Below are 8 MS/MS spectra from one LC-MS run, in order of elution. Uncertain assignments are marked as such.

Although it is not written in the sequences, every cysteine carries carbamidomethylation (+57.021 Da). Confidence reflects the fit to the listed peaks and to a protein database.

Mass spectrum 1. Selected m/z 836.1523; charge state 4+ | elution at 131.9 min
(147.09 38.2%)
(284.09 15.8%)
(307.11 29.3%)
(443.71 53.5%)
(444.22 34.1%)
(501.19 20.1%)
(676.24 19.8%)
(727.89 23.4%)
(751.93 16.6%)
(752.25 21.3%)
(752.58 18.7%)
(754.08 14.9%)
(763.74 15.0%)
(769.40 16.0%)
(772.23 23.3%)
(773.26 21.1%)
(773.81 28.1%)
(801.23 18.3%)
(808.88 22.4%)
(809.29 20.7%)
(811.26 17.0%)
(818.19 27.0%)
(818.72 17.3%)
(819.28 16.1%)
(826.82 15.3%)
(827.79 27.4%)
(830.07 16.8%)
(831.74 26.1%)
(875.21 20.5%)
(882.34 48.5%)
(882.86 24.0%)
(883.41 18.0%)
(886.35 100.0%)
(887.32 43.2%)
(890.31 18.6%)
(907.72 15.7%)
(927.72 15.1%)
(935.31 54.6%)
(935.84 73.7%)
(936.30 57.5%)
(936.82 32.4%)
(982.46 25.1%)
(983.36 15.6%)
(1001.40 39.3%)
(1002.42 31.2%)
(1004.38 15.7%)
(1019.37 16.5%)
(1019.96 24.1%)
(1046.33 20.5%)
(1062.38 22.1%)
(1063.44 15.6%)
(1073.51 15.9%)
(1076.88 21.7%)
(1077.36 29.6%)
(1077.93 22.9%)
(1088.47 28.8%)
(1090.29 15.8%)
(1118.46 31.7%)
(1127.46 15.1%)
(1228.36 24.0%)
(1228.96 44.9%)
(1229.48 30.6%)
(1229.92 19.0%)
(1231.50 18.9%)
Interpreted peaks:
y1: 147.09
y2: 307.11
y5: 676.24
y7: 886.35
y7 2+: 443.71
y8: 1001.40
y8 2+: 501.19
y9: 1088.47
b7: 818.19
b13 2+: 769.40
b17 2+: 935.84
b19 2+: 1019.96
b20 2+: 1077.36
b21 2+: 1127.46
b21 3+: 752.25
b23 2+: 1228.96
y6-NH3: 772.23
b7-NH3: 801.23
b21-H2O 2+: 1118.46
p-H2O 4+: 831.74
y7 iso1: 887.32
y8 iso1: 1002.42
Potential peptides:
* M(ox)AQDLKDIIEHLNM(ox)AGGPADTSDPLQQICK, 0.90
Mods: oxidation on M1 and oxidation on M14
Precursor error: +1.9 ppm
Matched intensity: 44%
Cleavages seen: 11 of 29
Observed mass: 3340.580 Da

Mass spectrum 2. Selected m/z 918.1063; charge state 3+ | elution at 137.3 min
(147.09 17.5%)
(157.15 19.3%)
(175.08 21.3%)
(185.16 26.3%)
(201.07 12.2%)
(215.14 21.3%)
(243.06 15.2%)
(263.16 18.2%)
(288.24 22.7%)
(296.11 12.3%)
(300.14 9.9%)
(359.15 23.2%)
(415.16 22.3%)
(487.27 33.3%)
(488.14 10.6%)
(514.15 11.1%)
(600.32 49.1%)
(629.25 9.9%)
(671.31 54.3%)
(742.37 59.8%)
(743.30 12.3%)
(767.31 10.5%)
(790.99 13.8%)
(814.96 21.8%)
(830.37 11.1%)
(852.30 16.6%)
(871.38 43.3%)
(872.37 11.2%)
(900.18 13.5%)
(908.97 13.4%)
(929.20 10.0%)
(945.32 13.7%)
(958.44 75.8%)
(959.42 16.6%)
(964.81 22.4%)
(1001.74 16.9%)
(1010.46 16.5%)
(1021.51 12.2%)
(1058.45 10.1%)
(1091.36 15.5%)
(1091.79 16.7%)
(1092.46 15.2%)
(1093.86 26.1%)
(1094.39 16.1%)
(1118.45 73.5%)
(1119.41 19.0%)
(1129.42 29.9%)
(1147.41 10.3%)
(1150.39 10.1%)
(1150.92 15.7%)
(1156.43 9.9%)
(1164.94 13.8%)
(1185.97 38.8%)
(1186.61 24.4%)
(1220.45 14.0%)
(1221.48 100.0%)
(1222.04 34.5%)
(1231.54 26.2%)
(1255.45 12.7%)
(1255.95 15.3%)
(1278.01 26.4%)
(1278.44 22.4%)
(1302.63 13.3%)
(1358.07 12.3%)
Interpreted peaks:
y16 2+: 1010.46
y17 2+: 1091.79
y19 2+: 1220.45
y20 2+: 1255.95
b8: 964.81
b9: 1093.86
Potential peptides:
* ELAEQYETEM(ox)FDYEQLSELLKK, 0.99
Mods: oxidation on M10
Precursor error: +4.9 ppm
Matched intensity: 8%
Cleavages seen: 6 of 21
Observed mass: 2751.297 Da

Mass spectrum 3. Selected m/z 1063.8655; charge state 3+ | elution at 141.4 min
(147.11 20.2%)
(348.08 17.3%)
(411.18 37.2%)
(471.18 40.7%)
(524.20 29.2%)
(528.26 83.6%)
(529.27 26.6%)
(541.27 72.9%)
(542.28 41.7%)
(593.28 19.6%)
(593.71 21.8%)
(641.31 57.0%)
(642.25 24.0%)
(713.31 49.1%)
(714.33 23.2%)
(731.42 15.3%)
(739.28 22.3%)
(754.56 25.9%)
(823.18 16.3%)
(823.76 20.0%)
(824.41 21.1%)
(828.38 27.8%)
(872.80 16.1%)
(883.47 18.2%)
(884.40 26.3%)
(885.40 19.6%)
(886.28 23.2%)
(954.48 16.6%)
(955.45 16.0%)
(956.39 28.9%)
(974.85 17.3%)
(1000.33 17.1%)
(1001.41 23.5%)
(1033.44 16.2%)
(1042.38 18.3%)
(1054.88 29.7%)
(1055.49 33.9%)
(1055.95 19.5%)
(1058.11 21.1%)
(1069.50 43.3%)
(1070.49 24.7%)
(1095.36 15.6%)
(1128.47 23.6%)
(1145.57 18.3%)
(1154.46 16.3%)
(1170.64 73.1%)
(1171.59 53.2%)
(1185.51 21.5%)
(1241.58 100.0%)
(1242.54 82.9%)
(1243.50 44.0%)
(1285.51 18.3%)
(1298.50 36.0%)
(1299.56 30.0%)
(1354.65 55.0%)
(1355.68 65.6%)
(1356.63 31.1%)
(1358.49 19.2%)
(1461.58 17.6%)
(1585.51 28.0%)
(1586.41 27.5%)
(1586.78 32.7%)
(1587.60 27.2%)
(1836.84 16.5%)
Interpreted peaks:
y1: 147.11
y4: 471.18
y5: 528.26
y6: 641.31
y7: 754.56
y8: 883.47
y9: 954.48
y10: 1069.50
y11: 1170.64
y12: 1241.58
y13: 1354.65
y20 2+: 1095.36
b3: 411.18
b4: 524.20
b6: 739.28
b7: 886.28
b8: 1000.33
b9: 1128.47
b10: 1185.51
b10 2+: 593.71
b11: 1298.50
b12: 1461.58
b12 2+: 731.42
b16 2+: 974.85
b20 2+: 1154.46
b17-H2O 2+: 1001.41
p-H2O 3+: 1058.11
y5 iso1: 529.27
y6 iso1: 642.25
y10 iso1: 1070.49
y11 iso1: 1171.59
y12 iso1: 1242.54
b11 iso1: 1299.56
Potential peptides:
* CHIISQFNQGLYDCVIATDAEILGPQVK, 0.99
Mods: only the fixed ones
Precursor error: +3.5 ppm
Matched intensity: 57%
Cleavages seen: 20 of 27
Observed mass: 3188.575 Da

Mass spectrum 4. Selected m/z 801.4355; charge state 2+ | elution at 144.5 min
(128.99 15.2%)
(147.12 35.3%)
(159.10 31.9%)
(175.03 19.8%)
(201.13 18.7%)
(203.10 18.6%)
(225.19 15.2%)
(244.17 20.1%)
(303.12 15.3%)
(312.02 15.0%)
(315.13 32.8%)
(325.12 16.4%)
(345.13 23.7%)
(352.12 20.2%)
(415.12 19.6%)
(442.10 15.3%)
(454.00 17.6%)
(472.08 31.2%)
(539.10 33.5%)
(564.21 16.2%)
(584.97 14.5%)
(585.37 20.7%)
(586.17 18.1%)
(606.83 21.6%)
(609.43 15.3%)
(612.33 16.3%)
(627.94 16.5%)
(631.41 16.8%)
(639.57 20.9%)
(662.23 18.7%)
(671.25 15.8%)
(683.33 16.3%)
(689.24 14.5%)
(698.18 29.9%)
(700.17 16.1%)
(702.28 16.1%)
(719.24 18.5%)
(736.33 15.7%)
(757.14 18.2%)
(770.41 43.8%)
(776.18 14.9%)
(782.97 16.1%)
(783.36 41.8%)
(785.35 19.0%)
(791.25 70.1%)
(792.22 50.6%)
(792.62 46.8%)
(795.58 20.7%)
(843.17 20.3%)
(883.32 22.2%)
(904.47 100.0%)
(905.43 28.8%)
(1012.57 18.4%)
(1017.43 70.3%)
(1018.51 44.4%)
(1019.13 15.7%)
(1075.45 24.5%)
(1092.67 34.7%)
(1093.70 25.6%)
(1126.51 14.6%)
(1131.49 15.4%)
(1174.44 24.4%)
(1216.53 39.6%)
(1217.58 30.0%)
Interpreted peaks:
y1: 175.03
y5: 612.33
y6: 683.33
y7: 770.41
y9: 1012.57
y11: 1216.53
b2: 128.99
b3: 315.13
b7: 719.24
a5: 415.12
p-H2O 2+: 792.62
immonium W: 159.10
Potential peptides:
* AGWAGFELSALNPLR, 0.90
Mods: none
Precursor error: +12.6 ppm
Matched intensity: 20%
Cleavages seen: 9 of 14
Observed mass: 1600.856 Da

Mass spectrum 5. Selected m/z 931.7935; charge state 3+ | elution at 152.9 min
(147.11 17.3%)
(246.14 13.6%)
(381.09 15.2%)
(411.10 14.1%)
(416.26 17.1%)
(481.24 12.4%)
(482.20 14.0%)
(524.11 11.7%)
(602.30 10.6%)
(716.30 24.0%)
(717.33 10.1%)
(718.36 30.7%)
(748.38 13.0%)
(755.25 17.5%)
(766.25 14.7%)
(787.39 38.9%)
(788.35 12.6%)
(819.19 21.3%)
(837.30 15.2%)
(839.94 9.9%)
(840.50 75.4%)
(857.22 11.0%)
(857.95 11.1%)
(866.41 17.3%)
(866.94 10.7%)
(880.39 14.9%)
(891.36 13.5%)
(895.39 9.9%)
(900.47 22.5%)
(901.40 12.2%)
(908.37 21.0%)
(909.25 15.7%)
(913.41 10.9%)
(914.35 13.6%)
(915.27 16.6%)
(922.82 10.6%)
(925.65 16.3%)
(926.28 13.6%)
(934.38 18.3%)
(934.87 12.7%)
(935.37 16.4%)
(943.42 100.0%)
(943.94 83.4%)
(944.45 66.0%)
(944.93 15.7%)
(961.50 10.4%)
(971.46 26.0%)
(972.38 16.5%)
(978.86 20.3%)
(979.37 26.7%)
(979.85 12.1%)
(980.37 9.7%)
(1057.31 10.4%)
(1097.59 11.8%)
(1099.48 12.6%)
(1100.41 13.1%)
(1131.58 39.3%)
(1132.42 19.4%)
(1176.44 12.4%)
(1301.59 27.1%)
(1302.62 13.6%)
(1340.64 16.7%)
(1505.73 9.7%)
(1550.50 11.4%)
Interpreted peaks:
y1: 147.11
y2: 246.14
y4: 416.26
y6: 602.30
y7: 716.30
y8: 787.39
y9: 900.47
y10: 971.46
y11: 1131.58
y13: 1301.59
y15: 1505.73
y17 2+: 866.41
y18 2+: 895.39
y19 2+: 943.42
y20 2+: 979.37
b3: 411.10
b4: 524.11
b6: 766.25
b7: 837.30
b8: 908.37
y19-H2O 2+: 934.38
b6-H2O: 748.38
a8: 880.39
y7 iso1: 717.33
y8 iso1: 788.35
y9 iso1: 901.40
b8 iso1: 909.25
y10 iso1: 972.38
y11 iso1: 1132.42
y13 iso1: 1302.62
Potential peptides:
* SYCLLEAAPGPEGFGLCALANGEGLVK, 0.99
Mods: only the fixed ones
Precursor error: +2.6 ppm
Matched intensity: 49%
Cleavages seen: 18 of 26
Observed mass: 2792.359 Da

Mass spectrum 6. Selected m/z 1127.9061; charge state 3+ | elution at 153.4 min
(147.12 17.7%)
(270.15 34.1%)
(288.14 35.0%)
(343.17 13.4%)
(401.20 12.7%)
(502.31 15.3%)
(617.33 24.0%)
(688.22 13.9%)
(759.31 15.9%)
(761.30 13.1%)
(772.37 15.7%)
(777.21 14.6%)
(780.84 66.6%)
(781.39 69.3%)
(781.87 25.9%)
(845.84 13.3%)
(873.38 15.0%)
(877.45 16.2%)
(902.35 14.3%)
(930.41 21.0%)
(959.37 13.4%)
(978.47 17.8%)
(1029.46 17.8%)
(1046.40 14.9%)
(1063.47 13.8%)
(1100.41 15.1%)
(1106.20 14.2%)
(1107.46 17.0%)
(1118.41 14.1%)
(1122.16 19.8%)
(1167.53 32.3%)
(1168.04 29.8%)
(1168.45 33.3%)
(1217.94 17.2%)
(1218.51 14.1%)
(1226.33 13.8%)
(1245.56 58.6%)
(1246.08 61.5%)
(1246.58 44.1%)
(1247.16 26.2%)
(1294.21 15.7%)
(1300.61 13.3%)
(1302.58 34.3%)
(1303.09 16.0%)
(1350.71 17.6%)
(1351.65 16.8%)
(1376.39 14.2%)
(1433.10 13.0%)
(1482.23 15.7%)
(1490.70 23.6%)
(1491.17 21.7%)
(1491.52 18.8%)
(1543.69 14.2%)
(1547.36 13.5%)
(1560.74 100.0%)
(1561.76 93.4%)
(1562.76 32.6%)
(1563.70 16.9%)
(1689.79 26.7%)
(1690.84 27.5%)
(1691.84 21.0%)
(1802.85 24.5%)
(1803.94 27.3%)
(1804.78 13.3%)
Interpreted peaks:
y6: 759.31
b8 2+: 401.20
b16 2+: 845.84
b26 2+: 1433.10
b24-H2O 2+: 1303.09
b15-H2O 2+ or b15-NH3 2+: 780.84
b18 2+ or y16 2+: 959.37
p-H2O 3+: 1122.16
Potential peptides:
* CPSSSGKPNHADILLINLQYVSEVEIINDR, 0.90
Mods: only the fixed ones
Precursor error: -2.1 ppm
Matched intensity: 11%
Cleavages seen: 4 of 29
Observed mass: 3380.696 Da

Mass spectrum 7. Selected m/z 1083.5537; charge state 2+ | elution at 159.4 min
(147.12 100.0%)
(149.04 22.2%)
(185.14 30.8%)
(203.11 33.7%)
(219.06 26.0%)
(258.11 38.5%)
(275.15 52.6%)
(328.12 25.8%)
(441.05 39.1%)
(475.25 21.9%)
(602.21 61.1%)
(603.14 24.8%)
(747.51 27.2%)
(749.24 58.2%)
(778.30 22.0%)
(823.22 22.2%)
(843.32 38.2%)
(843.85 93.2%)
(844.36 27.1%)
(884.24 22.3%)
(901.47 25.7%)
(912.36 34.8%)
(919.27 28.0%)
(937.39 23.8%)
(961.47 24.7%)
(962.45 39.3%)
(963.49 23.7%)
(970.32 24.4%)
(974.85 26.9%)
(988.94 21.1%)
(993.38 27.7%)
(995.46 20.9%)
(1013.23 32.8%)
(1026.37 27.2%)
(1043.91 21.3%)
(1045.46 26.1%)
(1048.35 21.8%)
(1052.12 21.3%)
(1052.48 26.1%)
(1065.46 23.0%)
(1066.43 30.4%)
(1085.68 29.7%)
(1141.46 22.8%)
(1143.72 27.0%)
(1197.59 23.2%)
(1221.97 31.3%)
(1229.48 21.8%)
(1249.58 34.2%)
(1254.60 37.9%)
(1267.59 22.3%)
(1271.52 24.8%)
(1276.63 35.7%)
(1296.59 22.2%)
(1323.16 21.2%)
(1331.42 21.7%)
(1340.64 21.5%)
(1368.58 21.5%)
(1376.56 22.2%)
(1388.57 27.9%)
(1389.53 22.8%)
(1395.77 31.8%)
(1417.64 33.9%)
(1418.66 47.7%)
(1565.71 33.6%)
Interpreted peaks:
y1: 147.12
y2: 275.15
y5: 602.21
y6: 749.24
y7: 912.36
y11: 1388.57
y14 2+: 843.85
b2: 219.06
b7: 778.30
b10: 1141.46
b11: 1254.60
b12: 1417.64
y2-NH3: 258.11
y5 iso1: 603.14
y11 iso1: 1389.53
Potential peptides:
* AFFDPSLLHLLYFPDDQK, 0.99
Mods: none
Precursor error: +4.4 ppm
Matched intensity: 33%
Cleavages seen: 9 of 17
Observed mass: 2165.093 Da

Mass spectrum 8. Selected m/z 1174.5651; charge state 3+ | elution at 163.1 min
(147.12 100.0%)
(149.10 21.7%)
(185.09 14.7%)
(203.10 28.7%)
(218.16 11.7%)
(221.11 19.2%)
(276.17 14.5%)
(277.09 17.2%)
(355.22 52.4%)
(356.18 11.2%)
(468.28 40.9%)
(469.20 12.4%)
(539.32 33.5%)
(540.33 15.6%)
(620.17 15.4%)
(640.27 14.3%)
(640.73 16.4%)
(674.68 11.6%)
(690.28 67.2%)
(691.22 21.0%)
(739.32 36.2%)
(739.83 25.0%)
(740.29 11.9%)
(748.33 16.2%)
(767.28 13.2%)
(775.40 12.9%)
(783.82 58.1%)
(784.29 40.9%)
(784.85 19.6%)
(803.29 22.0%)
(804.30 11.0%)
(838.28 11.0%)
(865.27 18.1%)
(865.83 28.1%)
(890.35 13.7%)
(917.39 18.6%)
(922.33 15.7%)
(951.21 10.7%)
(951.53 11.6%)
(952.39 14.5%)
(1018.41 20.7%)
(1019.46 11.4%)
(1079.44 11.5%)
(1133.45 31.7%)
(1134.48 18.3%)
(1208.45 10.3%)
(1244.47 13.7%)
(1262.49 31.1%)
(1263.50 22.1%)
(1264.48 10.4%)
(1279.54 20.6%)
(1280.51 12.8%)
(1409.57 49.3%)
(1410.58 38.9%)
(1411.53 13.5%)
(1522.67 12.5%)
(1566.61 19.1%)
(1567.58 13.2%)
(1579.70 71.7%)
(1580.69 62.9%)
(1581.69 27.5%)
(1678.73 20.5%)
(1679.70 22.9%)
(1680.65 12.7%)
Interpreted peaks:
y1: 147.12
y15 2+: 865.83
y16 2+: 922.33
b7 2+: 468.28
b12 2+: 783.82
b21 2+: 1262.49
b2-H2O: 277.09
b6-NH3: 803.29
b7-H2O: 917.39
b12 or b26 2+: 1566.61
b6-NH3 iso1: 804.30
Potential peptides:
* M(ox)FYSFQDKLNLYLIMEFLPGGDM(ox)MTLLMK, 0.10
* M(ox)FYSFQDKLNLYLIMEFLPGGDMM(ox)TLLMK, 0.10
* M(ox)FYSFQDKLNLYLIMEFLPGGDMMTLLM(ox)K, 0.10
* M(ox)FYSFQDKLNLYLIM(ox)EFLPGGDMMTLLMK, 0.10
Observed mass: 3520.673 Da

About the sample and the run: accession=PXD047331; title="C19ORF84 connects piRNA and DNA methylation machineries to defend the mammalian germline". The sample is from Mus musculus. Protease for the digest: trypsin. Instrument and fragmentation method: Orbitrap Fusion Lumos, HCD. Fragment masses are of low resolution, good to about 0.5 m/z.